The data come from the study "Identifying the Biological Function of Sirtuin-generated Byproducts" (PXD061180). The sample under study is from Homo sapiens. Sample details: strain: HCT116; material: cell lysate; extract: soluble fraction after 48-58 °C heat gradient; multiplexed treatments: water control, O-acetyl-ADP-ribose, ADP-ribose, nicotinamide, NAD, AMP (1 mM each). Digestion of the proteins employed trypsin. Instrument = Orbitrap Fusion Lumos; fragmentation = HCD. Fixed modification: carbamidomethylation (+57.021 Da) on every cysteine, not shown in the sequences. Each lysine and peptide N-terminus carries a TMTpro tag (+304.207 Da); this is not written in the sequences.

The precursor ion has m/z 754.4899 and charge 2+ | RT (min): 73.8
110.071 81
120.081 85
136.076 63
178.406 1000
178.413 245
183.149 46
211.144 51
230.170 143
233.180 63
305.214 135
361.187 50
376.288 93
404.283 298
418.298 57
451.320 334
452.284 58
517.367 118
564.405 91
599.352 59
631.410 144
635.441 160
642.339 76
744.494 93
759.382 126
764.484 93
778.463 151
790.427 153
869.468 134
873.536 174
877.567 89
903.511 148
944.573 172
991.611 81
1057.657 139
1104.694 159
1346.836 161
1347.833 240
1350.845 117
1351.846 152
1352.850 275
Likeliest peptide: VLNLEALK (confidence 0.99)
Mods: only the fixed ones
Bonds covered: 7 of 7
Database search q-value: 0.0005
Annotation: [(305.21, "intact tag"), (376.29, "a1"), (404.28, "b1"), (451.32, "y1"), (517.37, "b2"), (564.41, "y2"), (631.41, "b3"), (635.44, "y3"), (744.49, "b4"), (764.48, "y4"), (873.54, "b5"), (877.57, "y5"), (944.57, "b6"), (991.61, "y6"), (1057.66, "b7"), (1104.69, "y7")]